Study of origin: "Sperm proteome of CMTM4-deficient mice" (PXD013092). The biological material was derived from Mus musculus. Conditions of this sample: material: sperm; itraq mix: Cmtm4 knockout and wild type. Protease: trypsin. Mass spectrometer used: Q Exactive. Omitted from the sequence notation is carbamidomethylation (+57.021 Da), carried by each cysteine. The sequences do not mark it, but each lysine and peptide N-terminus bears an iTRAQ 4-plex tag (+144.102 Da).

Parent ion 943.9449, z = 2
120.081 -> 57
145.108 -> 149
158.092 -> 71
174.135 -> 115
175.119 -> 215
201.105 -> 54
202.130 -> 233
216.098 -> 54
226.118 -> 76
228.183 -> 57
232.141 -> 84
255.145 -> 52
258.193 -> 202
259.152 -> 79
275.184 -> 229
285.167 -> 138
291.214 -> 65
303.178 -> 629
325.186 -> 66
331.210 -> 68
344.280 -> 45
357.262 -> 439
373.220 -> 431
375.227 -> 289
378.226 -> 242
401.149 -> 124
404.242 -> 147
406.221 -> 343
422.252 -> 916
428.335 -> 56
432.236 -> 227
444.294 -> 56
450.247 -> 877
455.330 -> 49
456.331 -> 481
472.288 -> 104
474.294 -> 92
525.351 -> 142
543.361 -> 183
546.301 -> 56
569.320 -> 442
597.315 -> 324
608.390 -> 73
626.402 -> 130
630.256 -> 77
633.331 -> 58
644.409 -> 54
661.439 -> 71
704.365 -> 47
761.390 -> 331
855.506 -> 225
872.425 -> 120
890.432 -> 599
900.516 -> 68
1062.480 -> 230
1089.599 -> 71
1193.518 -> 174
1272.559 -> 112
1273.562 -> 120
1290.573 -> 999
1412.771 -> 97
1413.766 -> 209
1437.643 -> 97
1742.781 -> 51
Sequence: GTFFPMGDEGASSQVGR [very strong]
Mods: only the fixed ones; Monoisotopic mass: 1885.8750 Da; Precursor error: +0.1 ppm; Cleavages seen: 14 of 16; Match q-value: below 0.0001; Taxon: Mus musculus; Measured neutral mass: 1885.875 Da
Peak labels: 120.081 [immonium F], 145.108 [intact tag], 158.092 [y1-NH3], 174.135 [a1], 175.119 [y1], 202.130 [b1], 216.098 [int(SQ)], 232.141 [y2], 275.184 [a2], 285.167 [b2-H2O], 303.178 [b2], 331.210 [y3], 401.149 [int(PMGD)], 422.252 [a3], 432.236 [b3-H2O], 450.247 [b3], 546.301 [y5], 569.320 [a4], 597.315 [b4], 633.331 [y6], 704.365 [y7], 761.390 [y8], 872.425 [y9-H2O], 890.432 [y9], 1062.480 [y11], 1193.518 [y12], 1272.559 [y13-H2O], 1273.562 [y13-H2O 13C], 1290.573 [y13], 1437.643 [y14]